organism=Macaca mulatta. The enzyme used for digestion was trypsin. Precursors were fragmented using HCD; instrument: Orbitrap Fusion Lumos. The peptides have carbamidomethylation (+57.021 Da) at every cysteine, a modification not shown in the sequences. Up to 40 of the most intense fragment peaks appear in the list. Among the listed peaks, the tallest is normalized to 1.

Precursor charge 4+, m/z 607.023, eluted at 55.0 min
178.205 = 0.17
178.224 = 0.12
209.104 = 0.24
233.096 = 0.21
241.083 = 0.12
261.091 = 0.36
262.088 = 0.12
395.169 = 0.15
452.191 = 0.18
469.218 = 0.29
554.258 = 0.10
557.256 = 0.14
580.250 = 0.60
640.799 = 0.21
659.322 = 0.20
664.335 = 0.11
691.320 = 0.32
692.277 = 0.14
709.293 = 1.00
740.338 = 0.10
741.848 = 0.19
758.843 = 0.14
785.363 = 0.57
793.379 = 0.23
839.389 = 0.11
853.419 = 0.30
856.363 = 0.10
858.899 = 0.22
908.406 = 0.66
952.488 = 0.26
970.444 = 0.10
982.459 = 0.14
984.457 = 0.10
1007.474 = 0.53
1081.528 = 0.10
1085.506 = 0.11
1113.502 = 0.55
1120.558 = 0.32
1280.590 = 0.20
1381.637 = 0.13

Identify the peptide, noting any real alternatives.
AHGEGQEFSTTCLVDEEEMKK (very strong)

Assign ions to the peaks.
209.104 b2; 233.096 internal EM-CO; 261.091 internal EM; 262.088 internal TC; 395.169 b4; 452.191 b5; 580.250 b6; 640.799 y10²⁺; 664.335 y5; 691.320 y11²⁺; 709.293 b7; 741.848 y12²⁺; 785.363 y13²⁺; 793.379 y6; 856.363 b8; 858.899 y14²⁺; 908.406 y7; 1007.474 y8; 1120.558 y9; 1280.590 y10; 1381.637 y11

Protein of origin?
Inter-alpha-trypsin inhibitor heavy chain H1 (ITIH1, F7GAT9), residues 529 to 549 (other genes whose proteins hold it: 1).

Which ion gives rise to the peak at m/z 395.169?
m/z 395.169 is assigned as b4, that is, the first 4 residues (AHGE), charge 1+.

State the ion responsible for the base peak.
Peak m/z 709.293 -> b7: the first 7 residues (AHGEGQE), charge 1+.

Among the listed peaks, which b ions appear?
b2, b4, b5, b6, b7 and b8.